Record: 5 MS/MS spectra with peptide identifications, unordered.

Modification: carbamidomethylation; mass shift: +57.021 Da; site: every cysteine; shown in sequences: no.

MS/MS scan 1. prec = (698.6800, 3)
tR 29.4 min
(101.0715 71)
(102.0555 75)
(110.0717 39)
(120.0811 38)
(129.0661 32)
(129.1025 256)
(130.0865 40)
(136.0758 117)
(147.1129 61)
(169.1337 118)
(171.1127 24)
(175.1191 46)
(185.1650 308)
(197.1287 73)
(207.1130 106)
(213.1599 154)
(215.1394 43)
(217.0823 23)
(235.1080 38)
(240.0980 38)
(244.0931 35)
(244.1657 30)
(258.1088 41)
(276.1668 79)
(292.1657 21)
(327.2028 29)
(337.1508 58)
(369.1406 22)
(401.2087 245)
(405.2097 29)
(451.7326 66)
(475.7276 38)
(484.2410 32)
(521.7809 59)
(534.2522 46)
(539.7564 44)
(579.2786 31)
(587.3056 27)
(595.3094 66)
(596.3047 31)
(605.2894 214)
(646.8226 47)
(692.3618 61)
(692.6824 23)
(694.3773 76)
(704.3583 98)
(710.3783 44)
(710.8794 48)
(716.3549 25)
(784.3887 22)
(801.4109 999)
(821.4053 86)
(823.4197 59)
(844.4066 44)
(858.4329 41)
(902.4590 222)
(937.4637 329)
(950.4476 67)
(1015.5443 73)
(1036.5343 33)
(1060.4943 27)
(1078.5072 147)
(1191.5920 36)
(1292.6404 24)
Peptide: AYKSELEEQLTPVAEETR isolated at M+1
Certainty: 0.90
Chemical formula: C90H145N23O34
Labelled peaks:
175.1191 → y1
276.1668 → y2
405.2097 → y3
534.2522 → y4
605.2894 → y5
704.3583 → y6
801.4109 → y7
401.2087 → y7^2
902.4590 → y8
451.7326 → y8^2
1015.5443 → y9
235.1080 → b2
579.2786 → b5
692.3618 → b6
821.4053 → b7
950.4476 → b8
475.7276 → b8^2
1078.5072 → b9
539.7564 → b9^2
1191.5920 → b10
596.3047 → b10^2
1292.6404 → b11
646.8226 → b11^2
784.3887 → y7-17
1060.4943 → b9-18
207.1130 → a2
692.6824 → parent-17^3
169.1337 → internal PV-28
171.1127 → internal VA
197.1287 → internal PV
215.1394 → internal LT
217.0823 → internal SE
240.0980 → internal EQ-18
258.1088 → internal EQ
292.1657 → internal YK
101.0715 → imm Q
102.0555 → imm E
136.0758 → imm Y

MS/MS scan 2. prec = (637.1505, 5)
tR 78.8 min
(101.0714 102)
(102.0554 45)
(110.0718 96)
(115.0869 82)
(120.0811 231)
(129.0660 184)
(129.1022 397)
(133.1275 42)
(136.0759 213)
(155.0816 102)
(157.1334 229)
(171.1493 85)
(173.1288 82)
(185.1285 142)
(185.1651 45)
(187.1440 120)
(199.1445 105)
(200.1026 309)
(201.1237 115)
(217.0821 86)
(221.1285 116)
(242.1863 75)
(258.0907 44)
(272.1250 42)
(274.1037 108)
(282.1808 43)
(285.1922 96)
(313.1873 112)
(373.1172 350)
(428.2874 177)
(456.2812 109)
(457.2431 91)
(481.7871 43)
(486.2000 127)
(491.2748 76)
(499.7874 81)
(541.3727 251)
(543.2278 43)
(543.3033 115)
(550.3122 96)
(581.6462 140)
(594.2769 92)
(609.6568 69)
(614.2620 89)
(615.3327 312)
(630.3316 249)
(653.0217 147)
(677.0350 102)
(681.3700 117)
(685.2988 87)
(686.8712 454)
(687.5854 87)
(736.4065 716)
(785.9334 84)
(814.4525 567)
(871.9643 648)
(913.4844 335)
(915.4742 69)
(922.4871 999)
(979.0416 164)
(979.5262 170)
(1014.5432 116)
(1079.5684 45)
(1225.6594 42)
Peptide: LKVSLPCDLGAALTDGVVLCHLANHVRPR
Certainty: 0.98
Chemical formula: C138H233N43O39S2
Labelled peaks:
481.7871 → y8^2
550.3122 → y9^2
630.3316 → y10^2
686.8712 → y11^2
736.4065 → y12^2
491.2748 → y12^3
785.9334 → y13^2
814.4525 → y14^2
543.3033 → y14^3
871.9643 → y15^2
581.6462 → y15^3
922.4871 → y16^2
615.3327 → y16^3
979.0416 → y17^2
653.0217 → y17^3
1014.5432 → y18^2
242.1863 → b2
428.2874 → b4
541.3727 → b5
913.4844 → b8
457.2431 → b8^2
1225.6594 → b12
101.0714 → internal GA-28
129.0660 → internal GA
157.1334 → internal AL-28
171.1493 → internal VV-28
173.1288 → internal SL-28
185.1285 → internal AL
199.1445 → internal VV
200.1026 → internal GAA
201.1237 → internal SL
217.0821 → internal TD
258.0907 → internal PC
272.1250 → internal DGV
274.1037 → internal TDG
313.1873 → internal LGAA
373.1172 → internal PCD
486.2000 → internal LPCD
614.2620 → internal PCDLGA
110.0718 → imm H

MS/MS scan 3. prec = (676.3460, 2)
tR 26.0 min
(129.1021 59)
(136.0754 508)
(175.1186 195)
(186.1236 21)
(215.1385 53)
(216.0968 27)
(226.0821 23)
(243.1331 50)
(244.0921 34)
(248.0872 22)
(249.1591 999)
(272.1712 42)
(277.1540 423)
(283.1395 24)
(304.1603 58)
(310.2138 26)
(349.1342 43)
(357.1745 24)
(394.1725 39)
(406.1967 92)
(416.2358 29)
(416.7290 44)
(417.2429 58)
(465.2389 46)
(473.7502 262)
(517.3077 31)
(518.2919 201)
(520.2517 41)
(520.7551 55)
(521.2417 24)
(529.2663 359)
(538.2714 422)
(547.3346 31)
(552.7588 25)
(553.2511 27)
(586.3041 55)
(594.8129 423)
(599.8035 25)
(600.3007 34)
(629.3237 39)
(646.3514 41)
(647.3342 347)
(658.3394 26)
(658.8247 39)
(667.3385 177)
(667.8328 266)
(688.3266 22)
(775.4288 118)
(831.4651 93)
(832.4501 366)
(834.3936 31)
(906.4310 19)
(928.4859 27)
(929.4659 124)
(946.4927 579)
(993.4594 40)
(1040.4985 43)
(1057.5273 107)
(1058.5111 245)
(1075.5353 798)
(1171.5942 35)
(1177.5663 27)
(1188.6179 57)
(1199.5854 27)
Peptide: YLENGKETLQ(deam)R
Certainty: 0.99
Chemical formula: C58H94N16O21
Labelled peaks:
175.1186 → y1
304.1603 → y2
417.2429 → y3
518.2919 → y4
647.3342 → y5
775.4288 → y6
832.4501 → y7
416.7290 → y7^2
946.4927 → y8
473.7502 → y8^2
1075.5353 → y9
538.2714 → y9^2
1188.6179 → y10
594.8129 → y10^2
277.1540 → b2
406.1967 → b3
834.3936 → b7
1177.5663 → b10
629.3237 → y5-18
928.4859 → y8-18
929.4659 → y8-17
465.2389 → y8-17^2
1057.5273 → y9-18
1058.5111 → y9-17
529.2663 → y9-18^2
1171.5942 → y10-17
586.3041 → y10-17^2
688.3266 → b6-17
249.1591 → a2
667.3385 → parent-18^2
667.8328 → parent-17^2
186.1236 → internal GK
215.1385 → internal TL
216.0968 → internal EN-28
226.0821 → internal EN-18
243.1331 → internal LE
244.0921 → internal EN
357.1745 → internal LEN
136.0754 → imm Y

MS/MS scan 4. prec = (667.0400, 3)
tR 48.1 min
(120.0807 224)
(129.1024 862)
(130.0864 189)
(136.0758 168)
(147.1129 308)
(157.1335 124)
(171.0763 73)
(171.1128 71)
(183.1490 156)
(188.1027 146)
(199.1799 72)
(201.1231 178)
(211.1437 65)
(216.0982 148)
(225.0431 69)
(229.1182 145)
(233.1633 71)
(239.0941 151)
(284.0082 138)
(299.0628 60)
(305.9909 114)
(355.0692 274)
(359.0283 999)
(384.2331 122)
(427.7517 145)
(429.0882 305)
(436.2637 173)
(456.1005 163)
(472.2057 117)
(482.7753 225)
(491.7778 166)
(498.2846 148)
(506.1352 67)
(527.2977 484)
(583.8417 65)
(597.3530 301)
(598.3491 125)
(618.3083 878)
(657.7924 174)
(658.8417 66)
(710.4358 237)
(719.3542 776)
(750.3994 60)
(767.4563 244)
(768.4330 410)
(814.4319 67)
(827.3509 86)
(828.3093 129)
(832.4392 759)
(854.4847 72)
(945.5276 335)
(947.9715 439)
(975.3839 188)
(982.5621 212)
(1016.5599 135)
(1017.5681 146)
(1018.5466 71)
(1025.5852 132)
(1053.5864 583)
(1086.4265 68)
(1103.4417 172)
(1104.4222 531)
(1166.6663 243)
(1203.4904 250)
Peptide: RPLMVLGSQALLTPTSADK isolated at M+1
Certainty: 0.90
Chemical formula: C87H152N24O27S
Labelled peaks:
147.1129 → y1
618.3083 → y6
719.3542 → y7
832.4392 → y8
945.5276 → y9
1016.5599 → y10
498.2846 → b4
597.3530 → b5
710.4358 → b6
767.4563 → b7
384.2331 → b7^2
854.4847 → b8
427.7517 → b8^2
491.7778 → b9^2
1053.5864 → b10
527.2977 → b10^2
1166.6663 → b11
583.8417 → b11^2
129.1024 → y1-18
130.0864 → y1-17
814.4319 → y8-18
482.7753 → b9-18^2
1025.5852 → a10
171.1128 → internal LG
183.1490 → internal PL-28
188.1027 → internal SQ-28
211.1437 → internal PL
216.0982 → internal SQ
472.2057 → internal PTSAD
1017.5681 → y10 iso1

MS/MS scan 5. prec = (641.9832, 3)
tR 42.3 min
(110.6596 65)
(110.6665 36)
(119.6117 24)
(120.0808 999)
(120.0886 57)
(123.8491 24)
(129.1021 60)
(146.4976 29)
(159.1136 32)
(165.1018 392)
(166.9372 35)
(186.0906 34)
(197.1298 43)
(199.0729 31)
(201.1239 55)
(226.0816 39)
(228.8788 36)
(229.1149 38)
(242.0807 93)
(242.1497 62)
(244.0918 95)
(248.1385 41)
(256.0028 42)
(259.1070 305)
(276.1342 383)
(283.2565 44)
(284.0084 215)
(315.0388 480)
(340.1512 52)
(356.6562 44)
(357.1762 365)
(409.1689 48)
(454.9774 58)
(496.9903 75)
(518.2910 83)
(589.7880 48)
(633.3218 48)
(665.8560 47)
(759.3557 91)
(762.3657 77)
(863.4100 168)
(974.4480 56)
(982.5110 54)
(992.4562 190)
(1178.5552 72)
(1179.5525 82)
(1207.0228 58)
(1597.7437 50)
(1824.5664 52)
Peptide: FQIQDISVETEDNKEK isolated at M+1
Certainty: 0.90
Chemical formula: C82H131N21O32
Labelled peaks:
518.2910 → y4
633.3218 → y5
762.3657 → y6
863.4100 → y7
992.4562 → y8
1178.5552 → y10
589.7880 → y10^2
276.1342 → b2
129.1021 → y1-18
974.4480 → y8-18
759.3557 → y13-17^2
259.1070 → b2-17
248.1385 → a2
201.1239 → internal IS
242.1497 → internal QI
244.0918 → internal QD
357.1762 → internal IQD
120.0808 → imm F
1179.5525 → y10 iso1

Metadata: The sample was prepared from Homo sapiens. Proteins were cut into peptides with trypsin. Precursors were fragmented using HCD.